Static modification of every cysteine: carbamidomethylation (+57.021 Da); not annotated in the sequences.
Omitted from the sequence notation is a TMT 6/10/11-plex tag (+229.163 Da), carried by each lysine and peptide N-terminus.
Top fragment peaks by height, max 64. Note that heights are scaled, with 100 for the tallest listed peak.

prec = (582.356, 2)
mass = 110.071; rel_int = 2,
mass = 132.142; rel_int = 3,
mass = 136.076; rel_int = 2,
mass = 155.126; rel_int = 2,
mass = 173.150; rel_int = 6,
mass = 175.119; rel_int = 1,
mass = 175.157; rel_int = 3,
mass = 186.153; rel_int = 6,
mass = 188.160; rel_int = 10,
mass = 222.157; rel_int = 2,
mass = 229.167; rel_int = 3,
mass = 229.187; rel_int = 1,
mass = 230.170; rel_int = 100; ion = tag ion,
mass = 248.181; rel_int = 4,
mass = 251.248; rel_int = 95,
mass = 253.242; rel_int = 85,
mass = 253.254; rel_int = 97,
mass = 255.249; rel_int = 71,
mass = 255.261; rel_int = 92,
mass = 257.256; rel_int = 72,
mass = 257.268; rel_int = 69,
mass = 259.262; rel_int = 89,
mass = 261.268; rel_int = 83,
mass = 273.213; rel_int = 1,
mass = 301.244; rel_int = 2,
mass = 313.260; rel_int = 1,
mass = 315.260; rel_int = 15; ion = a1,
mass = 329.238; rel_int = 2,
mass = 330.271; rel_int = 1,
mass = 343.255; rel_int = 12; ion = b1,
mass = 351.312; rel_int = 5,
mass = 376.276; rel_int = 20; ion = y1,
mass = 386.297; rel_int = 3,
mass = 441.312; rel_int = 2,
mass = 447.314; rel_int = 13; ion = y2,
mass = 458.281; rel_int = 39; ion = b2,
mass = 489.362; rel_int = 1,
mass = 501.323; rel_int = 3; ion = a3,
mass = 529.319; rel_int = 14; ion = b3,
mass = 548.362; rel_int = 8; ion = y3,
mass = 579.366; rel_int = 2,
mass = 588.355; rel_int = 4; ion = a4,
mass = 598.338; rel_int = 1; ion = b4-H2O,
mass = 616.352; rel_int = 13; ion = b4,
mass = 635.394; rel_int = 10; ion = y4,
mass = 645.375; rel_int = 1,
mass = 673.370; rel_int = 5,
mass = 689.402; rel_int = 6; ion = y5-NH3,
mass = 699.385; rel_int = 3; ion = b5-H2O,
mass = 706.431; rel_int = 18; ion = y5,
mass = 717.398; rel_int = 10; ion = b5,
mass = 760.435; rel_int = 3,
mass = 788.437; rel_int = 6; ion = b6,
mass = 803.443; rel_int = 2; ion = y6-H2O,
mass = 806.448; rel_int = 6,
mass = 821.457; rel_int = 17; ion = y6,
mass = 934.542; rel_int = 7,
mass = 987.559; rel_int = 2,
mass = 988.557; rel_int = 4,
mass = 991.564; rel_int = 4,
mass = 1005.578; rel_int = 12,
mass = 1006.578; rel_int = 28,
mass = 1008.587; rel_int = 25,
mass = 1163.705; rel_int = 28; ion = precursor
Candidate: LDASTAK (very high, 99%)
Elemental formula: C45[13C]8H92N10[15N]2O16
Monoisotopic mass: 1162.6963 Da
Share of listed intensity explained: 27%
Cleavages seen: 6 of 6
Protein match: Anoctamin (MGAL_10B083711, A0A8B6EG45)
Position in protein: 633-639
Species: Mytilus galloprovincialis
Observed mass: 1162.697 Da
Stretches of unproven order: none

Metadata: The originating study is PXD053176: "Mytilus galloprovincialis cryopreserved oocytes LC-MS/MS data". The specimen is from Mytilus galloprovincialis. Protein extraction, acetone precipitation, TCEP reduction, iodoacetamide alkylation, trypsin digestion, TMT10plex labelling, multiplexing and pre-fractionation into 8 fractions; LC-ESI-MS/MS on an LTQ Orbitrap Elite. Sample conditions: material: oocytes; multiplexed conditions: seawater control, DMSO 1.5 M, ethylene glycol 1.5 M, each cryoprotectant with flash freezing or monitored slow freezing; fraction: 4. Digestion protease: trypsin. Instrument = LTQ Orbitrap Elite.